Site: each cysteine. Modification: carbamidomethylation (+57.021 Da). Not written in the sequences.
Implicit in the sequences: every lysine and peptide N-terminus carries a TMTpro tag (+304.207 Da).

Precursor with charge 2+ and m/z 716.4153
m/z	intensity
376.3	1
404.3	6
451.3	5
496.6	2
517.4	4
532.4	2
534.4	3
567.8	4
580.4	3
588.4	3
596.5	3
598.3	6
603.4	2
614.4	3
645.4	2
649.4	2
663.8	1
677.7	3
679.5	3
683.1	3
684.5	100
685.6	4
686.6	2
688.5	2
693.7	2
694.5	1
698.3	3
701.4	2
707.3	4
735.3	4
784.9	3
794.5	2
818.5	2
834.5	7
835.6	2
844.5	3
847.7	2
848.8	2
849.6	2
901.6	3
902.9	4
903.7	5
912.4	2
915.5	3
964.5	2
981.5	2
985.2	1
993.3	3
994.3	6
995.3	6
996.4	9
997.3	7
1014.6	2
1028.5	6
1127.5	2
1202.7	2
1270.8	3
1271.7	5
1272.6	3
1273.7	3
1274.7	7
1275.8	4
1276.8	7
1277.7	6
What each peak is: 834.5 [b5], 1028.5 [y6], 404.3 [b1], 598.3 [y2], 451.3 [y1], 517.4 [b2], 588.4 [b3], 915.5 [y5], 580.4 [y2-H2O], 844.5 [y4], 835.6 [b5 isotope], 701.4 [b4-H2O], 981.5 [b6], 376.3 [a1]
Top candidate: VLAMDM[+15.9949]K, highly likely
Molecular formula: C50[13C]14H112N10[15N]4O17S2; Theoretical neutral mass: 1430.8122 Da; Matched intensity: 17%; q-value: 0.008; Protein: Bifunctional epoxide hydrolase 2 (EPHX2, P34913); Location: 288-294; Taxon: Homo sapiens; Observed mass: 1430.816 Da; Order not fixed by the main ion series: M4-D5

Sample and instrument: The sample was taken from Homo sapiens. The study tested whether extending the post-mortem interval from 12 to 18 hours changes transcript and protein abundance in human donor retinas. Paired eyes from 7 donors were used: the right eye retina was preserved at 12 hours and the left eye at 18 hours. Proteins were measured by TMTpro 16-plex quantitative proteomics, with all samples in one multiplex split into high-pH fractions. The sample: material: retina (macular punch inferior to fovea); mixed in multiplex: post-mortem interval 12 h and 18 h, 7 donors; fraction: high pH fraction 30% acetonitrile. The protein sample was treated with trypsin for digestion. Mass spectrometer: Orbitrap Eclipse. Fragmentation method: CID. Expect fragment mass errors of up to 0.5 m/z.